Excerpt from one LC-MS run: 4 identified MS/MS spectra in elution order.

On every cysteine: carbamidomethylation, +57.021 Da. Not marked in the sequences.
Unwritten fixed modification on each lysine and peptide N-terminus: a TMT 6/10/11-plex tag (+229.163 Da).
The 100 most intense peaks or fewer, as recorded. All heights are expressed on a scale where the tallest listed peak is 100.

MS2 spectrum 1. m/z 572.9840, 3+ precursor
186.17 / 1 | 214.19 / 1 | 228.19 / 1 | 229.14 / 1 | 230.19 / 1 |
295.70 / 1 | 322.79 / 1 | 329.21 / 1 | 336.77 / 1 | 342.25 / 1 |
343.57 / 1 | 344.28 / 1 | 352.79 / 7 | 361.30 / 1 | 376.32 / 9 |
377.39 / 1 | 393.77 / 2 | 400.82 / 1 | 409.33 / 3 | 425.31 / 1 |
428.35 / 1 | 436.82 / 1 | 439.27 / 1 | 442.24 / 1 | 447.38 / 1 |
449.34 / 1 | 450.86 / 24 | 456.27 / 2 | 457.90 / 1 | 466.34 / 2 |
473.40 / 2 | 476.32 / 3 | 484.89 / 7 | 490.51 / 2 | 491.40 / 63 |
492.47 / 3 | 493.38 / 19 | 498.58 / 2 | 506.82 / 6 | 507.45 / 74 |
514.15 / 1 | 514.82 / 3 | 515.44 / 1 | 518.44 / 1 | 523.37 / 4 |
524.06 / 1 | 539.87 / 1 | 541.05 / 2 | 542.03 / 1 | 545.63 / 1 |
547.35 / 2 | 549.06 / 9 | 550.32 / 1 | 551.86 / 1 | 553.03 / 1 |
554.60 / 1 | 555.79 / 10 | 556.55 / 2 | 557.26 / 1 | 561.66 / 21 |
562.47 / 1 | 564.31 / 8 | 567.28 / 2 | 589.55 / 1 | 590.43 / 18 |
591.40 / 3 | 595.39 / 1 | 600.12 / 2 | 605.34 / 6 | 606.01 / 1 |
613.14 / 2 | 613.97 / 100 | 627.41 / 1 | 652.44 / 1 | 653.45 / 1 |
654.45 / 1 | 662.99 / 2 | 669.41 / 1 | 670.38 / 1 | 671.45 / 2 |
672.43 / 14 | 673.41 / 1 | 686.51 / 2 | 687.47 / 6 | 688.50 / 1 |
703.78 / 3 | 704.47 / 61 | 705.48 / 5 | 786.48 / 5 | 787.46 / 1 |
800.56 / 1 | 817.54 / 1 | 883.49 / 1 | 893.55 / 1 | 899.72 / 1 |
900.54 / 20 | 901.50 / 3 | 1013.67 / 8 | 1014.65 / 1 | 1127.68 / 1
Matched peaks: y1 +K (376.32), y2 +D (491.40), y3 +V (590.43), y4 +N (704.47), y4^2+ (352.79), y5^2+ +I (409.33), y7^2+ +NN (523.37), b2 +MD (476.32), b4 +PV (672.43), b5 +N (786.48), b5^2+ (393.77), b6 +N (900.54), b6^2+ (450.86), b7 +I (1013.67), b7^2+ (507.45), b9^2+ +NV (613.97), b10^2+ +D (671.45), y4-H2O (686.51), y4-NH3 (687.47), y1 M+1 (377.39), y2 M+1 (492.47), y3 M+1 (591.40), b4 M+1 (673.41), y4-NH3 M+1 (688.50), y4 M+1 (705.48), b5 M+1 (787.46), b6 M+1 (901.50), b7 M+1 (1014.65)
Likeliest peptide: MDPVNNINVDK
How sure: 99%

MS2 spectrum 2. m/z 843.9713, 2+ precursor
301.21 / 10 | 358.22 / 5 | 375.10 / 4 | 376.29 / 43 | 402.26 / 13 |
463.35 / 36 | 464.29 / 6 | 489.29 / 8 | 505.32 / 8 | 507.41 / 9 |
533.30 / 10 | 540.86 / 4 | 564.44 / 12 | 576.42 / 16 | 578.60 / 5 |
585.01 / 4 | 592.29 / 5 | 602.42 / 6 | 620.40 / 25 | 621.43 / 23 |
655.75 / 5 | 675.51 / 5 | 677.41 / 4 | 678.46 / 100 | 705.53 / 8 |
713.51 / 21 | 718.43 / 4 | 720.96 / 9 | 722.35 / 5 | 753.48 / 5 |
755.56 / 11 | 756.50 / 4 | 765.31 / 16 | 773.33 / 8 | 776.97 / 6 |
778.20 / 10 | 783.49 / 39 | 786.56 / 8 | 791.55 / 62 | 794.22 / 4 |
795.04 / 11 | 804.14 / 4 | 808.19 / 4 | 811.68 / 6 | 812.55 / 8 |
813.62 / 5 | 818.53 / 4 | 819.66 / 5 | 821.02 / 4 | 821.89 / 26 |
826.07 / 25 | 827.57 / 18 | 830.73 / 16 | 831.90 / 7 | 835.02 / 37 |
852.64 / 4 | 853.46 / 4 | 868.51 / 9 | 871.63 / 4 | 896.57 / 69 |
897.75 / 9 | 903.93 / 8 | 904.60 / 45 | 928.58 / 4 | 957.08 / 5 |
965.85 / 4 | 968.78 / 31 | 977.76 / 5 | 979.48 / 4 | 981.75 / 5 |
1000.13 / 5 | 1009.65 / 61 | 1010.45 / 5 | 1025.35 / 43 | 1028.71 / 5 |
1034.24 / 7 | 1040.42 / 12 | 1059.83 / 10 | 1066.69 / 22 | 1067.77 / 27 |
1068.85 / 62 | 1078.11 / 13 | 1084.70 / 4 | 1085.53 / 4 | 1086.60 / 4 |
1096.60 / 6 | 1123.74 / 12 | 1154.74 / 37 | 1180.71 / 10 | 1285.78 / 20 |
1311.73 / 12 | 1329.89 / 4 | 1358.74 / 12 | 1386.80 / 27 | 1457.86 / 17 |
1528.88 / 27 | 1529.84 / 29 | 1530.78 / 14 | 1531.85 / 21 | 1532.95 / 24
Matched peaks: y1 +K (376.29), y2 +M (507.41), y3 +G (564.44), y4 +G (621.43), y5 +G (678.46), y6 +L (791.55), y7 +L (904.60), y8 +Y (1067.77), y9 +S (1154.74), y10 +M (1285.78), y11 +T (1386.80), b1 +A (301.21), b2 +T (402.26), b3 +M (533.30), b4 +S (620.40), b5 +Y (783.49), b6 +L (896.57), b7 +L (1009.65), b8 +G (1066.69), b9 +G (1123.74), b10 +G (1180.71), b11 +M (1311.73), y2-H2O (489.29), b4-H2O (602.42), a3 (505.32), a5 (755.56), prec-H2O^2+ (835.02), b6 M+1 (897.75), b7 M+1 (1010.45)
Likeliest peptide: ATMSYLLGGGMK
How sure: 99%

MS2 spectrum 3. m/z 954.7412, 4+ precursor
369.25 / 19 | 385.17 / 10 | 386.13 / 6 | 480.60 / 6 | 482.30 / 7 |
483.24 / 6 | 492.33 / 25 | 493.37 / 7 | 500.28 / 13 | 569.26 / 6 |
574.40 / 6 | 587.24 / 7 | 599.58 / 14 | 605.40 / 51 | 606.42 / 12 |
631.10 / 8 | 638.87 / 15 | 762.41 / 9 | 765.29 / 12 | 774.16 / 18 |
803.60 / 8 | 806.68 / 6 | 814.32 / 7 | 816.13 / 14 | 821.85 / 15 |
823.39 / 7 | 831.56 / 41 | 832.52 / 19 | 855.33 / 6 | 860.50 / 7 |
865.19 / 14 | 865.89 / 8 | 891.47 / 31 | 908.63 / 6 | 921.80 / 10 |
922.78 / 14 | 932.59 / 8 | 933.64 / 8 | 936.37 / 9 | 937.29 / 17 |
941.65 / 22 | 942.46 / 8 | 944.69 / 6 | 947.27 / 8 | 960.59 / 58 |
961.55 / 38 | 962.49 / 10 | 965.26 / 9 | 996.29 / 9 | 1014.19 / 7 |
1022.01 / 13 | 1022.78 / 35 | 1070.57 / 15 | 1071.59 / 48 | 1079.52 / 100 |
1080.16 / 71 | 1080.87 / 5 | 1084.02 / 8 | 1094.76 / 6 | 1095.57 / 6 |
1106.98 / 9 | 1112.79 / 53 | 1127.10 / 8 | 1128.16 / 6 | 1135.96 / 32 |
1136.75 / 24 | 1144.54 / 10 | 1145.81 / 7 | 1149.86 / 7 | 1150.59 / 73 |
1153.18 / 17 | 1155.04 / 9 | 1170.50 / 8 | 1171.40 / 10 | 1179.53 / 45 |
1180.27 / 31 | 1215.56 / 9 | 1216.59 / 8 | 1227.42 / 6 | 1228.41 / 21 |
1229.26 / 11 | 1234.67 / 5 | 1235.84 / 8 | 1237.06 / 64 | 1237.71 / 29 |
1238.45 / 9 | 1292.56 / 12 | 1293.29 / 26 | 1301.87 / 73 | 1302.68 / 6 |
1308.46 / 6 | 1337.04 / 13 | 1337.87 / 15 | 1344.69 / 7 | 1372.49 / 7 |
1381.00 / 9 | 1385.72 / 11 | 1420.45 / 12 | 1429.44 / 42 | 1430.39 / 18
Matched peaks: y3 +PPR (369.25), y4 +L (482.30), y11^2+ (631.10), y15^2+ (865.19), y16^2+ +L (921.80), y17^2+ +S (965.26), y18^2+ +N (1022.01), y19^2+ +N (1079.52), y20^2+ +I (1135.96), y21^2+ +S (1179.53), y22^2+ +D (1237.06), y24^2+ +AE (1337.04), y24^3+ (891.47), y29^3+ (1071.59), b2 +FD (492.33), b3 +L (605.40), b5 +PE (831.56), b6 +E (960.59), b8 +PS (1144.54), b9 +A (1215.56), b10 +E (1344.69), a6 (932.59), b2 M+1 (493.37), b3 M+1 (606.42), b5 M+1 (832.52), b6 M+1 (961.55), b9 M+1 (1216.59)
Likeliest peptide: FDLPEEPSAEDSINNSLVQLQASHQQQVLPPR
How sure: 99%

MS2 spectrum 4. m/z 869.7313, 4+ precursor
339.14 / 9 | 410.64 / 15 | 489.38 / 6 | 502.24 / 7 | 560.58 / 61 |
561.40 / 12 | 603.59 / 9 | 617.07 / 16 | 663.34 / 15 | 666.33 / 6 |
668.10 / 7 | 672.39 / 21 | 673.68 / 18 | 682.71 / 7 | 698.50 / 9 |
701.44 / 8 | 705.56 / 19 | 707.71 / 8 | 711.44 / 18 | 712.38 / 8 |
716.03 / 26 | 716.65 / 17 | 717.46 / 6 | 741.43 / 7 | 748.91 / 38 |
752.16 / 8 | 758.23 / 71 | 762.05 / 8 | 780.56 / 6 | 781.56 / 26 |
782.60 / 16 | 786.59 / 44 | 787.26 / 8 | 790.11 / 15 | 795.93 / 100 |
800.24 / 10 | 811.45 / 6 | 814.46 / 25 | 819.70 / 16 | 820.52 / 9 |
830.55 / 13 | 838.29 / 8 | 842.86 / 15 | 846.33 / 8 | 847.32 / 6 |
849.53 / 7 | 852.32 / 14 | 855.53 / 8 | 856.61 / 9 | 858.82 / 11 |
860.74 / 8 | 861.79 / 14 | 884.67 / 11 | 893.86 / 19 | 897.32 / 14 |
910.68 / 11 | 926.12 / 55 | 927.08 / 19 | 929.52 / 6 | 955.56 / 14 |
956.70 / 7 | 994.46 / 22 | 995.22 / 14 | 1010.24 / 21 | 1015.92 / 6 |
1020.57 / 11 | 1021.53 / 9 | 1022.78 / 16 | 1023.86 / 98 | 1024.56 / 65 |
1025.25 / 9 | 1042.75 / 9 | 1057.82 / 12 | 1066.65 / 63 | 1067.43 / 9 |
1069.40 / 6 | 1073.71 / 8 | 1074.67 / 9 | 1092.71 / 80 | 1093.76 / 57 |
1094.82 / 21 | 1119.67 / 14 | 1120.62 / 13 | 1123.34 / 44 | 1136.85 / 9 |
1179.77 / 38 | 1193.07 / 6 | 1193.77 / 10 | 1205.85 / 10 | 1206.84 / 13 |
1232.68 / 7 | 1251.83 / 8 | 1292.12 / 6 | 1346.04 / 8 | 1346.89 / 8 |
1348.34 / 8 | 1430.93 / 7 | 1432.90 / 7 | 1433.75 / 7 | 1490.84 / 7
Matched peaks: y7 (781.56), y10 +PLT (1092.71), y11 +L (1205.85), y11^2+ (603.59), y13 +PQ (1430.93), y13^2+ (716.03), y17^2+ (897.32), y19^2+ +HG (994.46), y19^3+ (663.34), y20^2+ +G (1022.78), y21^3+ +S (711.44), y22^3+ +I (748.91), y23^3+ +L (786.59), b3 +QGS (502.24), b5 +GL (672.39), b8 +FSN (1020.57), b9 +V (1119.67), b10 +L (1232.68), b11 +I (1346.04), b12 +S (1432.90), b19^2+ (1023.86), b21^3+ +PQ (758.23), b25^2+ (1348.34), y6-H2O (666.33), y10-H2O (1074.67), b17-H2O^2+ (910.68), b6 or y24^3+ (819.70), y7 M+1 (782.60), y10 M+1 (1093.76), b11 M+1 (1346.89), b12 M+1 (1433.75)
Likeliest peptide: QGSGLFSNVLISGHGPGAHPQLPLTPLTPTPR
How sure: 99%

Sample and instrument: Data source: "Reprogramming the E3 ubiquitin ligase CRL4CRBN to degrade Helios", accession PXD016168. Organism(s): Homo sapiens. The peptides come from proteins digested with trypsin. Spectra from Orbitrap Fusion Lumos, fragmentation method CID. The fragment scans are low resolution (about ±0.5 m/z).